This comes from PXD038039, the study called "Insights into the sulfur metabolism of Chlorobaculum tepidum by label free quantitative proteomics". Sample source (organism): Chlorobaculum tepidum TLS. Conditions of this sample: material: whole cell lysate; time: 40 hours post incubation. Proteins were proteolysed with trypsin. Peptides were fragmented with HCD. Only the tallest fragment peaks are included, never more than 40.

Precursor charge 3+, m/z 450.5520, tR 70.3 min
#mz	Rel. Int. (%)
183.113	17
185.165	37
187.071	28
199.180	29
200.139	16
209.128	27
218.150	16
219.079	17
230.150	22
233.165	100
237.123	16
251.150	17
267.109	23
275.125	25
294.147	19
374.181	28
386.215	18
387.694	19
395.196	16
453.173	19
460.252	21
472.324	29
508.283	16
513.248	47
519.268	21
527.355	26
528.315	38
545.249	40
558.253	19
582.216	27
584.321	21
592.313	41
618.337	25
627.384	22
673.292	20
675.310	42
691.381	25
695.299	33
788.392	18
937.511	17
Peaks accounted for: 294.15: y2 | 395.20: y3 | 508.28: y4 | 387.69: y6 2+ | 545.25: y9 2+ | 230.15: y2-CH4SO | 513.25: y9-CH4SO 2+ | 558.25: b5-H2O | 233.17: a2 | 453.17: int(GEEH)
Putative peptide: FLGEEHEITM[Oxidation]K (high, 99%)
Modifications: oxidation on M10; Formula: C59H92N14O20S; Bond coverage: 5 of 10; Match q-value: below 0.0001; Precursor neutral mass: 1348.634 Da; Order not shown by the fragments: F1-L2, G3-E5, H6-E7, M10-K11